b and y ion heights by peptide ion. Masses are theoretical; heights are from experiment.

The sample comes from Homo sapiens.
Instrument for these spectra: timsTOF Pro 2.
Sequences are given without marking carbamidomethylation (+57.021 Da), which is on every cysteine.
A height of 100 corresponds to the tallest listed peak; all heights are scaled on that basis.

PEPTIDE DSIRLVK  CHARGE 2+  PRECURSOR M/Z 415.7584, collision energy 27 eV
246.181 87 y2
359.265 54 y3
472.251 38 b4
515.366 92 y4
585.336 100 b5
628.450 74 y5
684.404 42 b6
715.482 31 y6

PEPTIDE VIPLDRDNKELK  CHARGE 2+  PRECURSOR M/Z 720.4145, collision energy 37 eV
260.197 100 y2
389.239 83 y3
809.452 96 b7
902.505 51 y7
1180.632 21 b10
1227.669 27 y10
1293.716 25 b11

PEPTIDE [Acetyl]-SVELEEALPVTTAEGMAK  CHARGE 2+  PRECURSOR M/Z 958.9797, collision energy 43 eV
229.118 17 b2
358.161 100 b3
406.212 23 y4
471.245 15 b4
535.254 32 y5
600.288 52 b5
606.292 14 y6
707.339 16 y7
729.330 27 b6
800.367 56 b7
808.387 41 y8
913.451 34 b8
1004.508 91 y10
1117.592 20 y11
1188.629 7 y12
1317.672 28 y13
1446.714 17 y14
1559.799 21 y15

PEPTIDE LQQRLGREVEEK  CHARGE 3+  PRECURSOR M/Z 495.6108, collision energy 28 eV
242.150 51 b2
263.658 39 b4^2
276.155 49 y2
491.283 5 b8^2
504.266 43 y4
540.817 48 b9^2
558.312 50 y9^2
605.339 51 b10^2
622.341 100 y10^2
669.860 74 b11^2
686.371 67 y11^2
696.415 27 b6
789.410 35 y6
959.516 39 y8

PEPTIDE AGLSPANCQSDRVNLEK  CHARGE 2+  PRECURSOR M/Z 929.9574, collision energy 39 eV
389.239 74 y3
758.452 76 y6
899.404 21 b9
960.511 64 y8
1248.600 62 y10
1356.632 100 b13

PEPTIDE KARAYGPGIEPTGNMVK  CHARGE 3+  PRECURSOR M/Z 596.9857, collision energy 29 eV
246.181 22 y2
295.674 25 b5^2
356.240 12 b3
372.711 30 b7^2
373.697 68 y7^2
377.222 16 y3
401.222 32 b8^2
438.218 7 y8^2
457.764 62 b9^2
491.265 16 y4
522.285 100 b10^2
548.286 24 y5
570.812 12 b11^2
571.797 16 y11^2
590.341 15 b5
600.308 2 y12^2
621.336 18 b12^2
647.362 9 b6
649.334 12 y6
649.846 10 b13^2
706.868 23 b14^2
717.358 8 y14^2
744.415 10 b7
746.387 90 y7
772.388 12 b15^2
795.409 16 y15^2
801.437 24 b8
821.922 9 b16^2
830.927 13 y16^2
875.429 21 y8
914.521 13 b9
988.513 10 y9
1043.563 9 b10
1045.535 20 y10

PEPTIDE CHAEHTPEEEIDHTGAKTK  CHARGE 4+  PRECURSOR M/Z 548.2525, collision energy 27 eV
298.097 43 b2
318.121 33 b5^2
368.645 100 b6^2
369.134 75 b3
371.714 64 y7^2
376.255 45 y3
481.693 73 b8^2
498.177 27 b4
504.314 36 y5
605.362 70 y6
635.235 36 b5
679.333 42 y12^2
724.791 54 b12^2
727.860 59 y13^2
736.283 28 b6
742.421 49 y7
857.448 20 y8
1022.445 12 b18^2
1091.421 22 b9
1099.574 38 y10

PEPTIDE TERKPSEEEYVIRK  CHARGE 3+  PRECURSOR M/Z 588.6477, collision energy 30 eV
303.214 50 y2
414.714 76 b7^2
416.298 65 y3
479.235 50 b8^2
515.294 93 b4
515.366 46 y4
533.282 63 y8^2
543.757 65 b9^2
678.430 100 y5
689.372 37 y11^2
699.378 43 b6
807.472 98 y6
828.421 45 b7
936.515 35 y7
957.464 36 b8
1152.589 25 y9

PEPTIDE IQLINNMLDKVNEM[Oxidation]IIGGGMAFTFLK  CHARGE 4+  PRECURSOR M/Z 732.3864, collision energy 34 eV
242.150 39 b2
328.194 31 y5^2
355.234 31 b3
457.744 43 y8^2
468.318 27 b4
508.313 42 y4
571.307 27 y11^2
641.863 45 b11^2
655.381 23 y5
696.404 34 b6
698.884 28 b12^2
701.367 25 y13^2
726.419 20 y6
763.406 35 b13^2
827.444 19 b7
836.923 38 b14^2
857.459 22 y7
914.480 33 y8
971.502 30 y9
1028.523 100 y10
1035.540 31 b19^2
1141.607 20 y11
1183.650 34 b10
1254.692 18 y12

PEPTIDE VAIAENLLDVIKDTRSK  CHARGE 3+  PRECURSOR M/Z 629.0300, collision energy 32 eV
473.788 88 y8^2
491.294 30 y4
587.843 58 y10^2
606.321 25 y5
644.385 85 y11^2
701.407 59 y12^2
734.416 29 y6
765.928 75 y13^2
801.446 82 y14^2
824.488 59 b8
847.500 12 y7
857.989 100 y15^2
893.507 72 y16^2
946.568 25 y8
1061.595 29 y9
1174.679 50 y10